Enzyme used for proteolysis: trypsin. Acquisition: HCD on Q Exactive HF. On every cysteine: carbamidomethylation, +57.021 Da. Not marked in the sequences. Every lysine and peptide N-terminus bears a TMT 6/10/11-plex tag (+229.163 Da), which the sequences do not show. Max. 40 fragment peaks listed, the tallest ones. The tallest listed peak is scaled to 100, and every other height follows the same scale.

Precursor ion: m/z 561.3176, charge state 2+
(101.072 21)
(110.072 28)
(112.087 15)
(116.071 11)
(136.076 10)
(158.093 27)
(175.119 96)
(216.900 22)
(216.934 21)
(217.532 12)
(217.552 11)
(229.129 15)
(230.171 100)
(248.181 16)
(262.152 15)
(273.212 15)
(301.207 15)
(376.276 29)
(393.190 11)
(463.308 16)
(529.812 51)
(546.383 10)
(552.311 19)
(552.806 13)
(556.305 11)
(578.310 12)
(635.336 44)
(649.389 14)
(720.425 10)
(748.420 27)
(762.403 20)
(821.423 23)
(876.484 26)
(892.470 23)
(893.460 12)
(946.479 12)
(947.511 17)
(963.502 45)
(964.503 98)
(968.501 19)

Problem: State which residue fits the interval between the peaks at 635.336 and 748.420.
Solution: gap=113.084; residue=leucine or isoleucine (L/I); residue mass=113.084

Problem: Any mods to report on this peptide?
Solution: No modification to report.

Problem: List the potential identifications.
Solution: AGGYGLQAR, probability 99%

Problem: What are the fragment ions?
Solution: intact tag (230.171), y1 (175.119), b5 (635.336), y1-NH3 (158.093), b6 (748.420), b7 (876.484), y8 (821.423), immonium Q (101.072), precursor-H2O++ (552.311), b8 (947.511), immonium R-NH3 (112.087), a1 (273.212), y2-NH3 (229.129), b1 (301.207), precursor-NH3++ (552.806), b4 (578.310), immonium Y (136.076), a6 (720.425)

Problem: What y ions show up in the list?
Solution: y1 and y8.

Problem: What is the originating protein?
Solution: Acetylserotonin O-methyltransferase-like (Asmtl, A0A8I6AKB0), residues 210 to 218.

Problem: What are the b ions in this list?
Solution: b1, b4, b5, b6, b7 and b8.

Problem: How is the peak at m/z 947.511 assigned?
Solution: The ion b8 gives the peak at m/z 947.511; it corresponds to the first 8 residues (AGGYGLQA), charge 1+.